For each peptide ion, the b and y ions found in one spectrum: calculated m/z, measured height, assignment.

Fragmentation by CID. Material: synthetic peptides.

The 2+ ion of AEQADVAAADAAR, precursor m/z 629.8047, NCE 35
645.331|100 y7
594.286|70 y12^2+
574.294|62 y6
529.765|60 y11^2+
614.278|60 b6
503.257|43 y5
859.427|38 y9
432.220|32 y4
685.315|32 b7
756.352|32 b8
930.464|28 y10
744.400|26 y8
827.389|23 b9
515.210|21 b5
400.183|19 b4
329.146|13 b3
317.193|11 y3
942.416|9 b10
201.087|6 b2
246.156|6 y2
1058.522|6 y11
1084.491|6 b12
372.704|4 y8^2+
430.217|4 y9^2+
1013.453|4 b11

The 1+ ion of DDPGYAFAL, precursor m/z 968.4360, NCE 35
837.341|100 b8
766.304|73 b7
738.382|58 y7
619.236|23 b6
548.199|7 b5
584.308|1 y5
853.409|1 y8

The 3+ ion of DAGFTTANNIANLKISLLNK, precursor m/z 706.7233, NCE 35
864.504|100 y16^2+
813.981|77 y15^2+
966.549|32 y18^2+
763.457|21 y14^2+
815.535|21 y7
938.039|20 y17^2+
727.938|14 y13^2+
391.161|11 b4
557.353|9 y10^2+
492.209|8 b5
244.093|6 b3
593.257|5 b6
613.895|5 y11^2+
521.835|3 y9^2+
664.294|3 b7
670.917|3 y12^2+
687.440|3 y6
929.507|3 b18^2+
928.619|2 y8

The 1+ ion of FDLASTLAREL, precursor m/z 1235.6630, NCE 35
973.568|100 y9
975.526|8 b9
1104.568|6 b10
860.484|5 y8

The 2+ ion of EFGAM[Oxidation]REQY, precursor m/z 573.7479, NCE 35
483.211|100 b8^2+
552.212|24 b5
182.081|19 y1
435.692|19 y7^2+
595.283|15 y4
837.356|15 b7
870.377|15 y7
310.140|11 y2
419.182|11 b7^2+
742.319|11 y5
708.313|7 b6
965.415|7 b8
407.182|6 y6^2+
439.182|6 y3
509.227|6 y8^2+
277.118|4 b2
298.145|4 y4^2+
371.663|4 y5^2+
405.177|4 b4
813.356|2 y6

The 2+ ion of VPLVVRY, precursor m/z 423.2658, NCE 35
373.732|100 y6^2+
649.403|24 y5
409.281|14 b4
437.251|12 y3
536.319|12 y4
197.128|6 b2
310.213|6 b3
746.456|6 y6
332.729|5 b6^2+
182.081|4 y1
325.205|4 y5^2+
338.182|3 y2
508.349|2 b5
664.450|2 b6
268.663|1 y4^2+

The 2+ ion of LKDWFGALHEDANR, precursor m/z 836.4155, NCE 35
982.470|100 y9
715.826|70 y12^2+
741.327|68 y6
1129.538|55 y10
658.313|46 y11^2+
854.411|38 y7
818.420|32 b7
1312.632|30 b11
1315.618|29 y11
360.199|28 y3
931.504|26 b8
604.269|24 y5
1068.562|22 b9
925.449|19 y8
779.873|18 y13^2+
690.361|17 b5
1430.645|17 y12
475.226|15 y4
1197.605|15 b10
357.213|9 b3
543.293|8 b4
565.273|8 y10^2+
1497.712|7 b13
747.382|6 b6
1383.669|5 b12
491.739|4 y9^2+
289.162|2 y2
599.306|2 b10^2+
242.186|1 b2
427.709|1 y7^2+
463.228|1 y8^2+
466.255|1 b8^2+
656.820|1 b11^2+
692.338|1 b12^2+